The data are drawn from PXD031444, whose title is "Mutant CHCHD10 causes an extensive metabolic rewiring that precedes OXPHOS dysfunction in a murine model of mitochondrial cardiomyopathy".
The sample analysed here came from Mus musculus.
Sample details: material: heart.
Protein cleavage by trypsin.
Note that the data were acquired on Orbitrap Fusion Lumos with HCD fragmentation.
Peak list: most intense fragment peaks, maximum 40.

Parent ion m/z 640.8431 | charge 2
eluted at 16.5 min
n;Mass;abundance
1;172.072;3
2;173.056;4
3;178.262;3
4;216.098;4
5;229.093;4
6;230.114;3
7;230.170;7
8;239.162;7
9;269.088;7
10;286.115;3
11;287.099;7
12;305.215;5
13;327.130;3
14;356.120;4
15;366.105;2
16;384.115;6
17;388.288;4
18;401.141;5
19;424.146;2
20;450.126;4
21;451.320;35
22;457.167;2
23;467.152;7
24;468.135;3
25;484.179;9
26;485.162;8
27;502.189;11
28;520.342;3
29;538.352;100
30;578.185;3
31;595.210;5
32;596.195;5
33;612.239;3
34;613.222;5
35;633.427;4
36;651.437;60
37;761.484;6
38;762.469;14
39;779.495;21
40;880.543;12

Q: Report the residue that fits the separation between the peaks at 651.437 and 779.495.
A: The interval measures 128.058 and matches glutamine (Q), residue mass 128.059.

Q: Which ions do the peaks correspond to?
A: 451.32 y1 +K[+304.2071]; 538.35 y2 +S; 651.44 y3 +L; 779.50 y4 +Q; 880.54 y5 +T; 173.06 b2 +DG; 287.10 b3 +N; 401.14 b4 +N; 502.19 b5 +T; 520.34 y2-H2O; 633.43 y3-H2O; 761.48 y4-H2O; 762.47 y4-NH3; 269.09 b3-H2O; 384.12 b4-NH3; 484.18 b5-H2O; 485.16 b5-NH3; 612.24 b6-H2O; 613.22 b6-NH3; 172.07 internal GN; 216.10 internal NT; 229.09 internal NN; 230.11 internal TQ; 286.12 internal GNN; 305.22 whole tag

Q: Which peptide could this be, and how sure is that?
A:
1) DGNNTQLSK[+304.2071] (99%)

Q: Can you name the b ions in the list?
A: b2, b3, b4 and b5.

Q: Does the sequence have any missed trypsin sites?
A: No, none.